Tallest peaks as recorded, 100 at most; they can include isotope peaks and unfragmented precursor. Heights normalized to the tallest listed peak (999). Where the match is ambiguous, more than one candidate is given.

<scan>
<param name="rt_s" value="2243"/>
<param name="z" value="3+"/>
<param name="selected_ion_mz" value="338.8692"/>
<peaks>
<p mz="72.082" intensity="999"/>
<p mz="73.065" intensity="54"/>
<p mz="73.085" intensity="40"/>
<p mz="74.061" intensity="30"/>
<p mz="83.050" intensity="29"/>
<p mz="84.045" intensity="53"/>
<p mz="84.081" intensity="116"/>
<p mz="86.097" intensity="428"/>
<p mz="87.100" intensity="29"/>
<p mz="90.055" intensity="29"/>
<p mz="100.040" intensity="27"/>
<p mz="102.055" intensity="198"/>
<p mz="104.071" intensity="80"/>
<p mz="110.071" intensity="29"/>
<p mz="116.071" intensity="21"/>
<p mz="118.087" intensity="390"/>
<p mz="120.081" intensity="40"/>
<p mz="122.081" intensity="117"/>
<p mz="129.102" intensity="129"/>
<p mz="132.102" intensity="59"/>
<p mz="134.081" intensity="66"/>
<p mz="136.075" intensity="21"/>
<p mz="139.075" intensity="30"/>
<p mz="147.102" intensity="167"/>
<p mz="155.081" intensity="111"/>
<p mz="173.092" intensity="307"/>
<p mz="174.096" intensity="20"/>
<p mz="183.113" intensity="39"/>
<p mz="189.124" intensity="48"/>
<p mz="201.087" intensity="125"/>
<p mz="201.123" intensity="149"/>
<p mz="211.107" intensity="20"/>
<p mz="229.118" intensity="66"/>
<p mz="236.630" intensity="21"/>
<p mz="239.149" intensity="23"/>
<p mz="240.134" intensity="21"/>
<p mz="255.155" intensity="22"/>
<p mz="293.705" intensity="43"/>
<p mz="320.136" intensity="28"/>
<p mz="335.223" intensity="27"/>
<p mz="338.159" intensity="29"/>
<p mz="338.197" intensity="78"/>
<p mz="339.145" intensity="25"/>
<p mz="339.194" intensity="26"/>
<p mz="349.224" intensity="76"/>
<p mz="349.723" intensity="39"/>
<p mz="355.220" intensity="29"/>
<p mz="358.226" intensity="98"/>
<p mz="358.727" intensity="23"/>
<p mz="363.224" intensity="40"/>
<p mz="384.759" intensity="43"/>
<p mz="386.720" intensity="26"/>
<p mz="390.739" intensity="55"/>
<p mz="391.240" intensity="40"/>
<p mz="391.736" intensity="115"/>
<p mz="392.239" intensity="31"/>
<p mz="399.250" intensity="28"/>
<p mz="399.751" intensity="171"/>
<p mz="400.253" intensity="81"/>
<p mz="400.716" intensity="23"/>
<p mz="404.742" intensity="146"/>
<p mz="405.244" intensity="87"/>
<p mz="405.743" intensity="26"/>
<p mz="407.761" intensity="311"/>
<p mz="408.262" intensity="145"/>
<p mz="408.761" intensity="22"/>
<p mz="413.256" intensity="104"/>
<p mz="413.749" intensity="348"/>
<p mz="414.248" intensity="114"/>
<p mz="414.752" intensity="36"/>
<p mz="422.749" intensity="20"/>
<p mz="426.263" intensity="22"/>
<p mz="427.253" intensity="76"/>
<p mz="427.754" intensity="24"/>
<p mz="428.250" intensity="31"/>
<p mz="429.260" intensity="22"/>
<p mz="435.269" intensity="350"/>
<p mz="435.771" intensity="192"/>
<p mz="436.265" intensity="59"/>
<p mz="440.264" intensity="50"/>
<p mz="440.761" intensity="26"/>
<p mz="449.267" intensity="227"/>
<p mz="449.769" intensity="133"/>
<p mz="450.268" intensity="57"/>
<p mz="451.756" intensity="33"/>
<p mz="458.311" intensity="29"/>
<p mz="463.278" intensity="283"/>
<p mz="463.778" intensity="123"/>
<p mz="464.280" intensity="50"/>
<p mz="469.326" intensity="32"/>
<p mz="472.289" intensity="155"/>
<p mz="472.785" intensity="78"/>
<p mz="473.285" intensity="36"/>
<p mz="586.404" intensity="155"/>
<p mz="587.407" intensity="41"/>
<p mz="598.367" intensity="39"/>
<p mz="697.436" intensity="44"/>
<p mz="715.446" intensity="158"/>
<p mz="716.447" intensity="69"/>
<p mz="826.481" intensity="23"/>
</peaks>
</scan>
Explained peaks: y1 +V (118.09) | y2 +A (189.12) | y4 +RL (458.31) | y5 +K (586.40) | y5^2+ (293.71) | y6 +E (715.45) | y6^2+ (358.23) | y7^2+ +V (407.76) | y8^2+ +E (472.29) | b2 +AE (201.09) | b7 (826.48) | b7^2+ (413.75) | b8^2+ +A (449.27) | y6-H2O (697.44) | y6-H2O^2+ (349.22) | y7-NH3^2+ (399.25) | y8-H2O^2+ (463.28) | b7-H2O^2+ (404.74) | b8-H2O^2+ (440.26) | a2 (173.09) | int. EV-CO (201.12) | int. EV-H2O (211.11) | int. EV (229.12) | int. EKR (414.25) | int. KRLA (469.33) | imm(V) (72.08) | imm(E-H2O) (84.05) | imm(K-NH3) (84.08) | imm(L/I) (86.10) | imm(E) (102.06) | imm(V) isotope (73.09) | imm(L/I) isotope (87.10) | a2 isotope (174.10) | y6-H2O^2+ isotope (349.72) | y6^2+ isotope (358.73) | b7-H2O^2+ isotope (405.24) | b7-H2O^2+ 2nd isotope (405.74) | y7^2+ isotope (408.26) | y7^2+ 2nd isotope (408.76) | b8^2+ isotope (449.77) | b8^2+ 2nd isotope (450.27) | y8-H2O^2+ isotope (463.78) | y8-H2O^2+ 2nd isotope (464.28) | y5 isotope (587.41) | y6 isotope (716.45)
Interpretation: AEVEKRLAV (firm)
Modifications: none; Theoretical neutral mass: 1013.5869 Da; Precursor error: -1.2 ppm; Matched intensity: 66%; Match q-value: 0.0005; Precursor neutral mass: 1013.586 Da; Order not shown by the fragments: R6-L7

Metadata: The sample was sourced from Homo sapiens. HLA class I peptides immunopurified from 1x10^9 cells with W6/32 antibody, eluted with 1% TFA, 5 kDa filtered; Reprosil C18-Aqua capillary column, 180 min 7-40% acetonitrile gradient, Q Exactive Plus data-dependent MS/MS. Experimental condition: strain: HMy2.C1R transfected with HLA-B*40:02; material: B lymphoblastoid cells; extract: HLA class I-bound peptides (W6/32 immunoaffinity, acid elution). Keep in mind that nobody digested this sample with a protease before measuring it. The fragmentation method was HCD.